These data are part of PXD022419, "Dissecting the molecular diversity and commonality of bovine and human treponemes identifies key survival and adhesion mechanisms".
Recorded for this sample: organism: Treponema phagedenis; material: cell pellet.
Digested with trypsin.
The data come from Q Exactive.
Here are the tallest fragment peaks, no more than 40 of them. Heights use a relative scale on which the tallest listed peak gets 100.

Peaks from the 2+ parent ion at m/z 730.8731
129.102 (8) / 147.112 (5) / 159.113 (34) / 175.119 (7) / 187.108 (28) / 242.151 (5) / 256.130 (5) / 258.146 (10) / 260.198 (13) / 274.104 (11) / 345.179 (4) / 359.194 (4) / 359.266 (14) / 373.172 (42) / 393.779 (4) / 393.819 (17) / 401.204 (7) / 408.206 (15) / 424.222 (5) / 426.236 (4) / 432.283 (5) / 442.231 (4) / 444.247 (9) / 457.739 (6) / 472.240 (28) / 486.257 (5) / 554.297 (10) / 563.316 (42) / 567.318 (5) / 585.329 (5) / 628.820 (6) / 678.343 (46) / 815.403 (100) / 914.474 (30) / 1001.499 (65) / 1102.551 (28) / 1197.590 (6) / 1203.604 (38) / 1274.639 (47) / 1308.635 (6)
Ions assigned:
175.119 y1 +R
563.316 y5
678.343 y6 +D
815.403 y7 +H
408.206 y7 2+
914.474 y8 +V
457.739 y8 2+
1001.499 y9 +S
1102.551 y10 +T
1203.604 y11 +T
1274.639 y12 +A
187.108 b2 +SV
258.146 b3 +A
359.194 b4 +T
628.820 y12-H2O 2+
442.231 b5-H2O
159.113 a2
Hits:
1. SVATTSVHDSSTLR | near certain, 99%
Modified residues: none; Precursor error: +3.4 ppm; Bonds covered: 9 of 13; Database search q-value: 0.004; Source protein: 4-alpha-glucanotransferase (FUT82_07830, A0A0B7GU09); Protein positions: 537-550